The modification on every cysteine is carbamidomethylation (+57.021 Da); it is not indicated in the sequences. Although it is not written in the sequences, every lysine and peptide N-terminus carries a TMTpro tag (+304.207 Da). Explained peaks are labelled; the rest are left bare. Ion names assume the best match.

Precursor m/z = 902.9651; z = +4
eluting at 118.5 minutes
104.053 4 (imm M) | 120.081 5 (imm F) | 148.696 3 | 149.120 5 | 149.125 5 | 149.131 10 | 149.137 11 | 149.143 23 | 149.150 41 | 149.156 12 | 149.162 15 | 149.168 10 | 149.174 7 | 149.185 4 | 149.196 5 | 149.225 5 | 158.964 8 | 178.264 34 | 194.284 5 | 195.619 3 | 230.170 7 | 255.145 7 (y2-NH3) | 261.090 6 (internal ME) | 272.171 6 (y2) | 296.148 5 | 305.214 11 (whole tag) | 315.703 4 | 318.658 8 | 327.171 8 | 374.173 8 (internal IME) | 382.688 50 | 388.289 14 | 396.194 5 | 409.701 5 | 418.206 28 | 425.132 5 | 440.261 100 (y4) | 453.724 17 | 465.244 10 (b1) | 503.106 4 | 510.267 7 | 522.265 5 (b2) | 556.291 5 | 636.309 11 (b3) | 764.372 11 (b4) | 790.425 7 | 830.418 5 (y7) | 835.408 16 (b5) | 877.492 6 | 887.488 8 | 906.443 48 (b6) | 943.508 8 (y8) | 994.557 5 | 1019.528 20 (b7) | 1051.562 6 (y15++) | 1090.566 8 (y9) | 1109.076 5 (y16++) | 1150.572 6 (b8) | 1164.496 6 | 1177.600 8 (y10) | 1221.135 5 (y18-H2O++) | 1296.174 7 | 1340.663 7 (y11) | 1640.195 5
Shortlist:
1. CGNQAAIMELDDTLKYSFLQFDPAPR [very high, 99%]
PTMs: only the fixed ones
Precursor error: +0.4 ppm
Matched intensity: 44%

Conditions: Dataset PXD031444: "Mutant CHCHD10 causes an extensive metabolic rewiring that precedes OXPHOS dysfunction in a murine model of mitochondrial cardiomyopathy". Organism: Mus musculus. Conditions of this sample: material: heart. Enzyme used for proteolysis: trypsin. Instrument: Orbitrap Fusion Lumos (fragmentation by HCD).